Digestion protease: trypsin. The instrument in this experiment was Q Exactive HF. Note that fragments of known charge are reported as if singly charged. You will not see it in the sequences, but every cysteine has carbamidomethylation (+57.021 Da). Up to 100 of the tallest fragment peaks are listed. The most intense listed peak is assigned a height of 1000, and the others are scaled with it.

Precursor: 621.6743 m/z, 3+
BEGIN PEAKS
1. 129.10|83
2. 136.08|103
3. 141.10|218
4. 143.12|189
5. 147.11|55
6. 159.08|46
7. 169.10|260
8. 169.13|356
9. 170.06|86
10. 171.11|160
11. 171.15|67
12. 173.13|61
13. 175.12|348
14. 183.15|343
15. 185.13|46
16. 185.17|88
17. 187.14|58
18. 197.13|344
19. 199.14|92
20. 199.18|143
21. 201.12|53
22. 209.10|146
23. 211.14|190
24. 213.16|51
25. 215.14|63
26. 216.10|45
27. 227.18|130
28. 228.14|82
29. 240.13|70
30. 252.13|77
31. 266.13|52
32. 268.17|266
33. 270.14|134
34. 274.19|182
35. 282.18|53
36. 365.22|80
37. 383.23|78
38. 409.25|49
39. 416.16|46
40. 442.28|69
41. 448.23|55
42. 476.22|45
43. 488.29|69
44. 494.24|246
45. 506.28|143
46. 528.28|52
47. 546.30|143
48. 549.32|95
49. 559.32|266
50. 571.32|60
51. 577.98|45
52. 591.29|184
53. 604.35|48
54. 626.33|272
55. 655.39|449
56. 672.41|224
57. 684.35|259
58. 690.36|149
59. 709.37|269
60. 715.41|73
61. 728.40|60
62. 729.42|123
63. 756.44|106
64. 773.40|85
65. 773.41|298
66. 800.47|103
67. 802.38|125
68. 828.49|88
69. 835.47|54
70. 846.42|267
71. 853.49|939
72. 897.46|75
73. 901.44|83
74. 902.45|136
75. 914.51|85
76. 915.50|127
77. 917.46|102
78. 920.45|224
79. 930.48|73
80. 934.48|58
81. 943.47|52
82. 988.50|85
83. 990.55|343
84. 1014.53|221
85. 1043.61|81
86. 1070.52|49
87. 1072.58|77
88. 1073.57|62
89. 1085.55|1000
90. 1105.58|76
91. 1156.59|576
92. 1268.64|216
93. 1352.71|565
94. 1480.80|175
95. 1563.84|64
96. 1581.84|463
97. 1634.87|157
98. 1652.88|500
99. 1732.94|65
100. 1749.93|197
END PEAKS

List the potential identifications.
LPATLVYDHPTPNAVVR - 0.99

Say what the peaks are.
m/z 136.08: imm. Y
m/z 175.12: y1
m/z 183.15: a2
m/z 211.14: b2
m/z 252.13: internal PAT-H2O
m/z 270.14: internal PAT
m/z 274.19: y2
m/z 282.18: b3
m/z 365.22: b4-H2O
m/z 383.23: b4
m/z 416.16: internal YDH
m/z 655.39: y6
m/z 684.35: y12++
m/z 756.44: y7
m/z 835.47: y8-H2O
m/z 853.49: y8
m/z 990.55: y9
m/z 1105.58: y10
m/z 1268.64: y11
m/z 1480.80: y13
m/z 1563.84: y14-H2O
m/z 1581.84: y14
m/z 1634.87: y15-H2O
m/z 1652.88: y15
m/z 1749.93: y16